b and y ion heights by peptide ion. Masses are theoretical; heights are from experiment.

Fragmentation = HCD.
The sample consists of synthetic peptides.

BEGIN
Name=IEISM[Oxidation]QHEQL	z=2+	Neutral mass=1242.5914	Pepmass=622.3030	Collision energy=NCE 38
# Ion m/z	Rel. Int. (%)	Annotation
1130.51	2	y9
1112.50	4	b9
1001.47	11	y8
984.45	2	b8
888.39	24	y7
801.36	5	y6
654.32	6	y5
526.26	31	y4
356.22	2	b3
243.13	100	b2
132.10	5	y1
END

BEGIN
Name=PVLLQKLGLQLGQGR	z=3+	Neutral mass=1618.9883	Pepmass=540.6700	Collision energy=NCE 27
# Ion m/z	Rel. Int. (%)	Annotation
1069.65	3	y10
962.64	2	b9
941.55	8	y9
828.47	14	y8
771.45	3	y7
761.98	20	y14++
712.44	100	y13++
658.36	8	y6
655.90	33	y12++
602.39	1	b11++
599.36	15	y11++
551.36	3	b5
545.85	3	b10++
535.33	13	y10++
530.30	12	y5
423.30	4	b4
417.22	15	y4
396.77	1	b7++
360.20	2	y3
329.69	1	y6++
310.21	14	b3
265.66	1	y5++
232.14	2	y2
197.13	32	b2
END

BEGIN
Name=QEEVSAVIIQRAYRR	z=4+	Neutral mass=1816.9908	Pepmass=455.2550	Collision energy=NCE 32
# Ion m/z	Rel. Int. (%)	Annotation
716.43	6	y12++
666.90	59	y11++
623.38	29	y10++
587.86	63	y9++
565.32	1	y4
548.63	2	b14+++
538.33	100	y8++
520.97	2	y13+++
481.79	56	y7++
477.96	8	y12+++
444.93	65	y11+++
425.24	11	y6++
415.92	23	y10+++
392.24	34	y9+++
387.15	3	b3
361.21	2	y5++
359.22	16	y8+++
321.53	2	y7+++
258.11	4	b2
175.12	38	y1
END

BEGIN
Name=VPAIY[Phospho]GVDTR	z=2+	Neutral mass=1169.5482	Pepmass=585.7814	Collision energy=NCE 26
# Ion m/z	Rel. Int. (%)	Annotation
1071.49	4	y9
974.43	16	y8
903.40	9	y7
895.40	15	b8
790.31	11	y6
624.28	3	b5
547.28	6	y5
536.25	100	y9++
487.72	9	y8++
452.20	2	y7++
381.25	3	b4
276.17	29	y2
268.17	6	b3
197.13	6	b2
175.12	2	y1
END

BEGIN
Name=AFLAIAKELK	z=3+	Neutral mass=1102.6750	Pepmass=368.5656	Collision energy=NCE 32
# Ion m/z	Rel. Int. (%)	Annotation
885.58	8	y8
772.49	81	y7
701.46	52	y6
588.37	100	y5
517.33	33	y4
443.29	9	y8++
389.24	28	y3
386.75	23	y7++
351.23	19	y6++
332.20	14	b3
294.69	5	y5++
260.20	30	y2
219.11	17	b2
147.11	20	y1
END

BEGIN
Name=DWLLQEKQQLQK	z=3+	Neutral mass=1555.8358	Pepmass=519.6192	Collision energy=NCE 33
# Ion m/z	Rel. Int. (%)	Annotation
1142.65	1	y9
1029.57	10	y8
901.51	19	y7
772.47	11	y6
721.41	2	y11++
644.37	11	y5
628.37	100	y10++
571.83	71	y9++
516.31	7	y4
515.29	20	y8++
451.26	3	y7++
415.20	7	b3
388.26	7	y3
386.74	3	y6++
302.11	68	b2
275.17	10	y2
147.11	18	y1
END